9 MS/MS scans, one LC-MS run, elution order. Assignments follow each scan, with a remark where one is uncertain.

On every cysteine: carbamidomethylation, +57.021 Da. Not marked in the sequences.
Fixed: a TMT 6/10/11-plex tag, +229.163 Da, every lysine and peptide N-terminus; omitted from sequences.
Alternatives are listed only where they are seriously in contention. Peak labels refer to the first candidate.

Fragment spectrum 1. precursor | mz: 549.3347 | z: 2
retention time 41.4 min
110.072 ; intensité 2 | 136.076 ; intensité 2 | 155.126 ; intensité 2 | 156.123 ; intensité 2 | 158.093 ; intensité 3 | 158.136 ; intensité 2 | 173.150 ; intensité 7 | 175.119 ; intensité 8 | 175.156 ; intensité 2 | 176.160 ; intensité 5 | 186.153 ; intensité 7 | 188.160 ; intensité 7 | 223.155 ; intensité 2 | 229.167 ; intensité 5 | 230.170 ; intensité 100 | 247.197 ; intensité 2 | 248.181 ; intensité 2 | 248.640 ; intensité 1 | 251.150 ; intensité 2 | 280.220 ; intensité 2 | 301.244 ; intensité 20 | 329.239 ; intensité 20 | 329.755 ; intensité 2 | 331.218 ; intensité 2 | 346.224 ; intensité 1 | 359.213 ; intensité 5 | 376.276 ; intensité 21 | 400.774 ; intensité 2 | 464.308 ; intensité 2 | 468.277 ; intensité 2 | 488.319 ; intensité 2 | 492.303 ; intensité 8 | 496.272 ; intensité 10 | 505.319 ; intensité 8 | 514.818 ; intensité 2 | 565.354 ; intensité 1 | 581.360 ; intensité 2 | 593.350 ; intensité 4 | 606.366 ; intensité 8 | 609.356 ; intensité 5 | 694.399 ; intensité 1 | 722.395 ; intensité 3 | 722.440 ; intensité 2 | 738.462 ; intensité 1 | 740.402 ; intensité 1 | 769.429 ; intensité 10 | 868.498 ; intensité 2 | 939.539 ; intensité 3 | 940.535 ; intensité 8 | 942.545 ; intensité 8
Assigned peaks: {"230.170": "cleaved tag", "496.272": "b2", "175.119": "y1", "609.356": "b3", "359.213": "b1", "158.093": "y1-NH3", "331.218": "a1", "468.277": "a2", "110.072": "imm. H", "488.319": "y4", "722.440": "b4", "581.360": "a3", "738.462": "y6"}
Call: EHILLSR selected as M+1 (likely)

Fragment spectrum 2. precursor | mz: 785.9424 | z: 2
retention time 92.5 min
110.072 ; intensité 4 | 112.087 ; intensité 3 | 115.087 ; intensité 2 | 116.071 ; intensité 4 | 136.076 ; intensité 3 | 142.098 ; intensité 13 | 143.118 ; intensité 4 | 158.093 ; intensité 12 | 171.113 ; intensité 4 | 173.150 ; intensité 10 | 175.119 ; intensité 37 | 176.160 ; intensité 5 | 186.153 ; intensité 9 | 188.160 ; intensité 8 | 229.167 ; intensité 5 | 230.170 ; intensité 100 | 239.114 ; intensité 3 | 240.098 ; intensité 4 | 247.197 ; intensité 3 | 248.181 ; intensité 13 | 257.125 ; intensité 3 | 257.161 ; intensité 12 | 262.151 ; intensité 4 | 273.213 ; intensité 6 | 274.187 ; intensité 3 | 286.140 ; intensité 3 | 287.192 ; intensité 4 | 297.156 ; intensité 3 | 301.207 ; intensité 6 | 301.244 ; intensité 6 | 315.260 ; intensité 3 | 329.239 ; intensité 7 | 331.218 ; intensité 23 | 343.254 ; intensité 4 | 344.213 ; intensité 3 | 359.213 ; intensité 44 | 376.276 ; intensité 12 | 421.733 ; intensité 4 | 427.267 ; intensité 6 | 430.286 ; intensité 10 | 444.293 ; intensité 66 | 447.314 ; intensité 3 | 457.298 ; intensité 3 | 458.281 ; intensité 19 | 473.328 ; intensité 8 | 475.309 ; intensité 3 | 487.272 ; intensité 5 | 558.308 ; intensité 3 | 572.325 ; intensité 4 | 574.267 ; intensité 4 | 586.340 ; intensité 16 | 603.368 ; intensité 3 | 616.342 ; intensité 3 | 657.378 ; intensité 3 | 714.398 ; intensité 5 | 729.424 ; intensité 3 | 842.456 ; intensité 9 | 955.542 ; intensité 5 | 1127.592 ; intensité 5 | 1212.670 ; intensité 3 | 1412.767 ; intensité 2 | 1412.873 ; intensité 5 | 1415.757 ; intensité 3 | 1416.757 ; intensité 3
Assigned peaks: {"230.170": "cleaved tag", "444.293": "y4", "359.213": "b1", "175.119": "y1", "331.218": "a1", "458.281": "b2", "586.340": "b3", "158.093": "y1-NH3", "257.161": "y2-NH3", "430.286": "a2", "842.456": "b5", "427.267": "y4-NH3", "714.398": "b4", "955.542": "b6", "1127.592": "b8", "143.118": "internal LG-CO", "171.113": "internal LG", "1212.670": "y11", "257.125": "internal QQ", "286.140": "internal LGD", "112.087": "imm. R-NH3", "274.187": "y2", "616.342": "y6", "729.424": "y7"}
Call: EVQQQLGDGIVR (near certain)
Error: +1.6 ppm; Residues whose order the peaks leave open: G7-D8, G9-I10

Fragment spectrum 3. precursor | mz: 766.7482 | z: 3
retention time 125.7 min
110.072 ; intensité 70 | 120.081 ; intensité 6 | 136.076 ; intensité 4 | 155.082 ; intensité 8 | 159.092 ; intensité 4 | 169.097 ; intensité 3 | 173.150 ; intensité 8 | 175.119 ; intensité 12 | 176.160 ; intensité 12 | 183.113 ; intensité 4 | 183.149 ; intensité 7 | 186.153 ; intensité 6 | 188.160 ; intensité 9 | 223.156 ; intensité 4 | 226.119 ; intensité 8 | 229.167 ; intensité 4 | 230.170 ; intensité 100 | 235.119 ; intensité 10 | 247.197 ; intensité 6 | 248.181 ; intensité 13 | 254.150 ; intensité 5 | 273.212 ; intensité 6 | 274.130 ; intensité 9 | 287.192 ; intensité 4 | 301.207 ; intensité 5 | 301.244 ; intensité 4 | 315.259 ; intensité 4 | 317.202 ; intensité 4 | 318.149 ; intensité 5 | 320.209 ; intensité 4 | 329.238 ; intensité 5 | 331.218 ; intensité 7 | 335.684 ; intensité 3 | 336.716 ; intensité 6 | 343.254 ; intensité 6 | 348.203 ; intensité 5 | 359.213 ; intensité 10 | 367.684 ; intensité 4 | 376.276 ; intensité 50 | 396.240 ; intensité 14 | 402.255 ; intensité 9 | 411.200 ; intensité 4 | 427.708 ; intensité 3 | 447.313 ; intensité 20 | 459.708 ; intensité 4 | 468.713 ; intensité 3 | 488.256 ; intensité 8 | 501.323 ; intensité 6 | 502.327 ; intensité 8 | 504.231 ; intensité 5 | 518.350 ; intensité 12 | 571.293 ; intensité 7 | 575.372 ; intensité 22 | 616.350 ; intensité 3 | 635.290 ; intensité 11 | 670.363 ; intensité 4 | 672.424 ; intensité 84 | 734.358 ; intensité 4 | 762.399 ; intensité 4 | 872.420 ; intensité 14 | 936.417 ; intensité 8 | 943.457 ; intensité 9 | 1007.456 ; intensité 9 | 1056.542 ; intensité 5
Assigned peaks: {"230.170": "cleaved tag", "672.424": "y5", "110.072": "imm. H", "376.276": "y1", "575.372": "y4", "447.313": "y2", "872.420": "b6-CH4SO", "518.350": "y3", "635.290": "b3", "235.119": "internal HP", "359.213": "b1", "1007.456": "b7", "943.457": "b7-CH4SO", "936.417": "b6", "502.327": "y3-NH3 isotope", "226.119": "internal PGA", "488.256": "b2", "155.082": "internal PG", "571.293": "b3-CH4SO", "331.218": "a1", "336.716": "y5^2", "501.323": "y3-NH3", "348.203": "internal PLH", "1056.542": "b8-CH4SO", "670.363": "b4-CH4SO", "734.358": "b4", "169.097": "internal AP"}
Call: EEM[+15.9949]VSDALSAPLHPGAAK selected as M+1 (near certain)
Residues whose order the peaks leave open: S5-D6, L8-H13

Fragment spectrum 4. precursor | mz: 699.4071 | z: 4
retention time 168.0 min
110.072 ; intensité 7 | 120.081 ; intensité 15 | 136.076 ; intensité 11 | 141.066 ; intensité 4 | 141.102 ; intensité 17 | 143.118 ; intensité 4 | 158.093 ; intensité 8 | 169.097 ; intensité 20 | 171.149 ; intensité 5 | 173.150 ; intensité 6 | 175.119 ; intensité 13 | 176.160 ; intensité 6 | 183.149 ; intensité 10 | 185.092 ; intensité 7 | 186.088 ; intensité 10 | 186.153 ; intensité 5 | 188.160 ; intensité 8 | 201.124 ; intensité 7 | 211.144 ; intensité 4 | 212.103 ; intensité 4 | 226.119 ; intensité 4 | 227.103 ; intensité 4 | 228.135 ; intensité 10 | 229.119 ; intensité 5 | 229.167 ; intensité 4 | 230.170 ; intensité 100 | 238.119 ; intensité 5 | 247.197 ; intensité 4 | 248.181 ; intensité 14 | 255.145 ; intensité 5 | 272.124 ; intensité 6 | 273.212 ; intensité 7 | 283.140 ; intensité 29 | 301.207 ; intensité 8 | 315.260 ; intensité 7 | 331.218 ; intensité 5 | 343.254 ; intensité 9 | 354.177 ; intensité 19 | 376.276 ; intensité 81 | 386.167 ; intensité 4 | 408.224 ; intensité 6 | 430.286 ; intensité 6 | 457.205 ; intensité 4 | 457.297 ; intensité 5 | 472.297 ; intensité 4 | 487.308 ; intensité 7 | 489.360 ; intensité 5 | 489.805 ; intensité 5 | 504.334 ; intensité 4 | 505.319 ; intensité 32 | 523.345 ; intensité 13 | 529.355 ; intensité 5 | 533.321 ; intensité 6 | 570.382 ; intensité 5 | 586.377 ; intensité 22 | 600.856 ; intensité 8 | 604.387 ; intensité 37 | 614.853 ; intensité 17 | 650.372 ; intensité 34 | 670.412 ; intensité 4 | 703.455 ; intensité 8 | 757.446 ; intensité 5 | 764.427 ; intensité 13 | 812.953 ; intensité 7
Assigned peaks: {"230.170": "cleaved tag", "376.276": "y1", "604.387": "y3", "650.372": "b7^2", "505.319": "y2", "283.140": "internal PAN", "586.377": "y3-H2O", "354.177": "internal PANA", "614.853": "b6^2", "764.427": "b9^2", "136.076": "imm. Y", "703.455": "y4", "487.308": "y2-H2O", "812.953": "b10^2", "533.321": "b5^2", "489.805": "b4^2"}
Call: YKVESYAVEPLPANAVVEK selected as M+1 (near certain)
Residues whose order the peaks leave open: Y1-E4, V8-E9, L11-A15

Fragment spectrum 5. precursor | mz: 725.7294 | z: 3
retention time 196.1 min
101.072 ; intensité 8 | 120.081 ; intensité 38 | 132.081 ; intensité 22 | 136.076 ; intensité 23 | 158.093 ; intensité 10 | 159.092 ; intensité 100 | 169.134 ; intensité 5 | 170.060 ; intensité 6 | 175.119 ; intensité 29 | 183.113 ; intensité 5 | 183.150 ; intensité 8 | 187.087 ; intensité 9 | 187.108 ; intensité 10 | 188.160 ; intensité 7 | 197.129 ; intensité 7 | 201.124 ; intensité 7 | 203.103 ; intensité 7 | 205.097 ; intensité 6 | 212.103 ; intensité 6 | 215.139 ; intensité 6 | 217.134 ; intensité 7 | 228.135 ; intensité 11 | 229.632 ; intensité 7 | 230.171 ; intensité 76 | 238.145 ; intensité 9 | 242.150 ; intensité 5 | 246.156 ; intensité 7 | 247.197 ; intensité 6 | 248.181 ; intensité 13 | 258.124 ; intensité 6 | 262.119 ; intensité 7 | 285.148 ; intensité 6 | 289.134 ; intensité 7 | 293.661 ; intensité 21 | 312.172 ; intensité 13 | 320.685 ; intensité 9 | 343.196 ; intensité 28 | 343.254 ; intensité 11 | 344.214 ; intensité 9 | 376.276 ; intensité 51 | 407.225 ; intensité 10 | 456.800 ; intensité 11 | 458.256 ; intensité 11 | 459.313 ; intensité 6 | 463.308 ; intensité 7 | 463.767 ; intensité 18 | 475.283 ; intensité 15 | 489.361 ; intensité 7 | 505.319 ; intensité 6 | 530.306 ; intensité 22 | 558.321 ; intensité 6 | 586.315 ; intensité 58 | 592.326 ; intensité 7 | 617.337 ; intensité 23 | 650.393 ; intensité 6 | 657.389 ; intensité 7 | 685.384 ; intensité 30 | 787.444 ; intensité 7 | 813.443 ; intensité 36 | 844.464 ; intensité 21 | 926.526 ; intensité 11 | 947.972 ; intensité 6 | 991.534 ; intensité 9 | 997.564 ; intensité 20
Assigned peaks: {"159.092": "imm. W", "230.171": "cleaved tag", "586.315": "b3", "120.081": "imm. F", "813.443": "b5", "685.384": "b4", "175.119": "y1", "617.337": "y6", "530.306": "y5", "844.464": "y9", "997.564": "b7", "458.256": "b2", "228.135": "internal QV", "926.526": "b6", "158.093": "y1-NH3", "991.534": "y10", "344.214": "b1", "101.072": "imm. Q", "787.444": "y8", "246.156": "y2", "657.389": "a4", "262.119": "internal FGG", "201.124": "internal LS", "558.321": "a3", "205.097": "internal FG", "258.124": "internal AW", "242.150": "internal QL", "183.113": "internal LS-H2O"}
Call: NNQVQLAWFGGLSGVQAR selected as M+1 (near certain)
Residues whose order the peaks leave open: G11-L12, G14-Q16

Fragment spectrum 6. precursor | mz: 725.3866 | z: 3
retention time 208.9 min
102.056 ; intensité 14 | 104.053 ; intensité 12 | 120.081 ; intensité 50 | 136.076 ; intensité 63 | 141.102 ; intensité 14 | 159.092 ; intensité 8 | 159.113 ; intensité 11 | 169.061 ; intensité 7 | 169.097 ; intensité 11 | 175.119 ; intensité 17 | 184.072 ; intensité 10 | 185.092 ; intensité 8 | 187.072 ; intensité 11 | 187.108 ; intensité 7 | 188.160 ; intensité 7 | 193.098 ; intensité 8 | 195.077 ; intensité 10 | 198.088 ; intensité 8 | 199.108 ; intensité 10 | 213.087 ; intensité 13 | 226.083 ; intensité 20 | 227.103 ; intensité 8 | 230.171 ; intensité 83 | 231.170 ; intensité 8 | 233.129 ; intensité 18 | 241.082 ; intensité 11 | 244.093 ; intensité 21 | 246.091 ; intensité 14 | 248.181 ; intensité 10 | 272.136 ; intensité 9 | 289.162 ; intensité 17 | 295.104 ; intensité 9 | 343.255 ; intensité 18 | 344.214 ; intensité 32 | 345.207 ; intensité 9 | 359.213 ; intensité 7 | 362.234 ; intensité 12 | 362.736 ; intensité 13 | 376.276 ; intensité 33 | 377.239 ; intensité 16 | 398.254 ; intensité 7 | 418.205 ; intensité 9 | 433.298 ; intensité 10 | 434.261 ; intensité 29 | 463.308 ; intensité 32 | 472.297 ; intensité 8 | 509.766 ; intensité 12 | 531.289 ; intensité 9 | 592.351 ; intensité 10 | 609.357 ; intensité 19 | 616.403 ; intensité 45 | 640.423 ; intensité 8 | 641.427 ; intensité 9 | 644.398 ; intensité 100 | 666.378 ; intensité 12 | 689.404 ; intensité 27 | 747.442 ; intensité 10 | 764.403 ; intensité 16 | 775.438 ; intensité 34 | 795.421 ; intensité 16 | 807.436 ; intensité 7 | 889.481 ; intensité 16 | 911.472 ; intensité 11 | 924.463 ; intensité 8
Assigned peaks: {"230.171": "cleaved tag", "136.076": "imm. Y", "344.214": "b1", "609.357": "b4", "289.162": "y2", "175.119": "y1", "889.481": "y7-NH3", "795.421": "b6", "102.056": "imm. E", "666.378": "b5", "418.205": "y3", "531.289": "y4", "272.136": "y2-NH3", "924.463": "b7", "807.436": "y6"}
Call: NPPAGEEETLVYLLENR selected as M+1 (near certain)
Residues whose order the peaks leave open: P2-A4, E8-V11, Y12-L13

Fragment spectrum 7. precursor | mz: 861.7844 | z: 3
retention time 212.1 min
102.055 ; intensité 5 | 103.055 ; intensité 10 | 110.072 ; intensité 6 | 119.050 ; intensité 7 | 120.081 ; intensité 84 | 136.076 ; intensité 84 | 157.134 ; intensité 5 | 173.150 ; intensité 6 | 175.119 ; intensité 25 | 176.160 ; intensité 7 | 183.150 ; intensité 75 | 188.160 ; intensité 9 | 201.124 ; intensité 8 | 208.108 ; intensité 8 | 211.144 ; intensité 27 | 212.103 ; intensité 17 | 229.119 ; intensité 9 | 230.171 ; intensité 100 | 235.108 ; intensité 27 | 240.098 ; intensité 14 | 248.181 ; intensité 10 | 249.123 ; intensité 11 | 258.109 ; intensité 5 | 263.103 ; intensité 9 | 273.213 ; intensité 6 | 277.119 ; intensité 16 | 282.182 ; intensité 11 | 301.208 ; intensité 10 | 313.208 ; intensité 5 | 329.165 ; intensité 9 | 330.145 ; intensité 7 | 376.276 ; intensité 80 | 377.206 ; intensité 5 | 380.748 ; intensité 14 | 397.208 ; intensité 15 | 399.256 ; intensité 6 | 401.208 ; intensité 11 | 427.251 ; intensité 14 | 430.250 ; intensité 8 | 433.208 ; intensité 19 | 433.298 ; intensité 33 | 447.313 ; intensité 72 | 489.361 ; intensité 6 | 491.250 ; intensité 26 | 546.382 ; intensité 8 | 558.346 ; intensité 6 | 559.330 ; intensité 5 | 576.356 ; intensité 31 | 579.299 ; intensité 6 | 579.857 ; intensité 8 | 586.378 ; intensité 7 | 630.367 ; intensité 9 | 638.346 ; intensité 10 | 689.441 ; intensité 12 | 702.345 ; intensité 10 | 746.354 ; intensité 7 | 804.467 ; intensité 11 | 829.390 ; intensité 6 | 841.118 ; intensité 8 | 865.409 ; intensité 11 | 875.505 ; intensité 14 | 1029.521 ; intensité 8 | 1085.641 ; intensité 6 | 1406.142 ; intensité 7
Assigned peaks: {"230.171": "cleaved tag", "120.081": "imm. F", "136.076": "imm. Y", "376.276": "y1", "183.150": "internal PI-CO", "447.313": "y2", "576.356": "y3", "235.108": "internal DF-CO", "211.144": "internal PI", "491.250": "b2", "212.103": "internal NP", "277.119": "internal FE", "397.208": "internal PIAD", "240.098": "internal EQ-H2O", "427.251": "b2-CH4SO", "875.505": "y6", "689.441": "y4", "865.409": "b5", "282.182": "internal PIA", "249.123": "internal FE-CO", "804.467": "y5", "638.346": "b4-CH4SO", "702.345": "b4", "263.103": "internal DF", "229.119": "internal LD", "1029.521": "b7-CH4SO", "201.124": "internal LD-CO", "1085.641": "y8", "558.346": "y3-H2O", "258.109": "internal EQ", "102.055": "imm. E", "377.206": "b1", "559.330": "y3-NH3"}
Call: M[+15.9949]NPNYLDFEQPIADLEAK selected as M+1 (near certain)
Residues whose order the peaks leave open: P3-N4, L6-Q10, P11-I12

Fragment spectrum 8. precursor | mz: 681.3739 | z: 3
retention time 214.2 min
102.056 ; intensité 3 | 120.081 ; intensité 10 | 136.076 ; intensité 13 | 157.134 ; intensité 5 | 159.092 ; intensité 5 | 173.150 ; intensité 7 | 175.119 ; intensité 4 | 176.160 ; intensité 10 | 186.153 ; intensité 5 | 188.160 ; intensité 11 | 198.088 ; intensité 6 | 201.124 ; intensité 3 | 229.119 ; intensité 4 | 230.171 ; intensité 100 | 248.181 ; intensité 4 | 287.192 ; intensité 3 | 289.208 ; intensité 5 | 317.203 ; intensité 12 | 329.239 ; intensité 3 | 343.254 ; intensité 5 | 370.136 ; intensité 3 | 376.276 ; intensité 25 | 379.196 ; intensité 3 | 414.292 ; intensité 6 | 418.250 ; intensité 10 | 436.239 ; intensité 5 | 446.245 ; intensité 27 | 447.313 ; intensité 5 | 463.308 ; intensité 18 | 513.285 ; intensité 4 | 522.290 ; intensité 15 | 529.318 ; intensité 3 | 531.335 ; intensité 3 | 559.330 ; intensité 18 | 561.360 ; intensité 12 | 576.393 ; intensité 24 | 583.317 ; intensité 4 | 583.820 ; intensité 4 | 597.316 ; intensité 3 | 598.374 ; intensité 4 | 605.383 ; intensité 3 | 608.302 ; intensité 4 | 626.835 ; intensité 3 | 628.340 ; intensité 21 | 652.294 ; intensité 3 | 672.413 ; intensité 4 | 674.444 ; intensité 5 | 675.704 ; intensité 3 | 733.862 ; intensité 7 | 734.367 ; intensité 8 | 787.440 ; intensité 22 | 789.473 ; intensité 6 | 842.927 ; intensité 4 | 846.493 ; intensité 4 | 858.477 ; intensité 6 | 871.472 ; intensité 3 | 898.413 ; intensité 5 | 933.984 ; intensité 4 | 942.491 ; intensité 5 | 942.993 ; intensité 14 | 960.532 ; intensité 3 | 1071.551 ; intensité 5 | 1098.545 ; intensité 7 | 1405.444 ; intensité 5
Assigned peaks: nothing assigned
Call: unknown

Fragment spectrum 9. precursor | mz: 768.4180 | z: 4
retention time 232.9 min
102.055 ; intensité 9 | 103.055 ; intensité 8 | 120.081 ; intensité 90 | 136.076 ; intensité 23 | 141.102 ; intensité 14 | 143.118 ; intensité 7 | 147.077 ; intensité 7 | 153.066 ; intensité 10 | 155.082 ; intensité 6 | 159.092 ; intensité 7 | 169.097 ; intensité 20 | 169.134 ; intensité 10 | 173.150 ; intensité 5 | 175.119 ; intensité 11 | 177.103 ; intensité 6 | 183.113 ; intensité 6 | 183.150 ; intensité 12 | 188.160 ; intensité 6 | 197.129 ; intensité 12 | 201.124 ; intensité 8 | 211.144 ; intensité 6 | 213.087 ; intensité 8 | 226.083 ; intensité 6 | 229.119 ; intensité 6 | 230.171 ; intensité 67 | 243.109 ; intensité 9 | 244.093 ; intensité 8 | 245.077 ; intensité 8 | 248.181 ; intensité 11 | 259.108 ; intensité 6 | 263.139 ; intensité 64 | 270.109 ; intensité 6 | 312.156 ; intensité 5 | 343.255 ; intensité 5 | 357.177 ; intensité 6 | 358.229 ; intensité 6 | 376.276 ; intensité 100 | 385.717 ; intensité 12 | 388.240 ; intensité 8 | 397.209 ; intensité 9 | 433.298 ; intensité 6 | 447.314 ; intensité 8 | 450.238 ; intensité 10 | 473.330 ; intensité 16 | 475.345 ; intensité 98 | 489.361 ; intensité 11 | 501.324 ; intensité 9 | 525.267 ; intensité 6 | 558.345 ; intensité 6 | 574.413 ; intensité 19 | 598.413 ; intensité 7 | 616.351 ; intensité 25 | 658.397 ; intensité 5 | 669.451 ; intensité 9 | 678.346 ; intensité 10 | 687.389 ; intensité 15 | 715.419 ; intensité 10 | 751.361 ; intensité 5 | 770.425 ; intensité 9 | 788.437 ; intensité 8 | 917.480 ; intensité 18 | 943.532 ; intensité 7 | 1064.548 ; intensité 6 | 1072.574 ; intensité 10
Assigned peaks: {"376.276": "y1", "475.345": "y2", "120.081": "imm. F", "230.171": "cleaved tag", "616.351": "b4", "169.097": "internal PA", "574.413": "y3", "917.480": "b7", "473.330": "a3", "687.389": "b5", "141.102": "internal PA-CO", "501.324": "b3", "397.209": "internal PAID", "770.425": "b6-H2O", "243.109": "internal NQ", "102.055": "imm. E", "388.240": "b2", "244.093": "internal DQ", "201.124": "internal ID-CO", "788.437": "b6", "229.119": "internal ID", "525.267": "internal PAIDQ", "1064.548": "b8", "357.177": "internal IDQ"}
Call: GTIDATEFSM[+15.9949]PAIDQILGFNQVVK selected as M+2 (very likely)
Residues whose order the peaks leave open: G1-T2, S9-Q21

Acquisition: The sample was digested using trypsin. Instrument: Q Exactive HF; fragmentation: HCD.